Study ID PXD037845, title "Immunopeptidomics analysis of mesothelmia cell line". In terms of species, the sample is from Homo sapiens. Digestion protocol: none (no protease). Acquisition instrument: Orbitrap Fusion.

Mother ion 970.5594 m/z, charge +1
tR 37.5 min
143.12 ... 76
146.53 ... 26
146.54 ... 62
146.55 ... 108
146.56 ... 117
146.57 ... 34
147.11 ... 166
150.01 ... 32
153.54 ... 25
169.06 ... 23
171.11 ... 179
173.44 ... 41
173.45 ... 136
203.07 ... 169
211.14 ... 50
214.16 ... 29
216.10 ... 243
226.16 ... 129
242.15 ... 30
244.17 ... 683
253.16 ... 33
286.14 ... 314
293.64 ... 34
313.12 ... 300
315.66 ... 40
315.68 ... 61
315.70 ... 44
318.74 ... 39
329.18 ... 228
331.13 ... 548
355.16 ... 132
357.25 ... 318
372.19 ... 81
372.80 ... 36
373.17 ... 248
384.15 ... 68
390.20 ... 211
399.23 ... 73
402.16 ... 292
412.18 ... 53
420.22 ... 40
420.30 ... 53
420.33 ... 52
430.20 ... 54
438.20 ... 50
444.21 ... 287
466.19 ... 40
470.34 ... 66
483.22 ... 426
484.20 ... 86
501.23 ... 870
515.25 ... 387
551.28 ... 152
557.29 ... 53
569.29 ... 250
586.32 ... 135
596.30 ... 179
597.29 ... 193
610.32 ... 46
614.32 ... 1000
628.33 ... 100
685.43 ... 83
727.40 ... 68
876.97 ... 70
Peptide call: AVDSQILPK (almost certain)
Formula: C43H75N11O14; Mass error: +2.7 ppm; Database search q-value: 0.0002; Protein's organism: Homo sapiens; Neutral mass: 969.552 Da; Residues the ladder does not order: A1-V2
Ion assignments:
- b(6), 614.32
- b(5), 501.23
- y(2), 244.17
- DSQ internal, 331.13
- b(5)-H2O, 483.22
- y(3), 357.25
- b(3), 286.14
- DSQ-H2O internal, 313.12
- DSQI internal, 444.21
- b(4), 373.17
- SQ internal, 216.10
- SQI internal, 329.18
- b(6)-NH3, 597.29
- b(6)-H2O, 596.30
- b(2), 171.11
- DS internal, 203.07
- y(1), 147.11
- a(6), 586.32
- b(4)-H2O, 355.16
- y(2)-H2O, 226.16
- b(5)-NH3, 484.20
- y(6), 685.43
- a(2), 143.12
- b(7), 727.40
- y(4), 470.34
- VDSQ internal, 430.20
- LP internal, 211.14
- QI internal, 242.15
- QI-CO internal, 214.16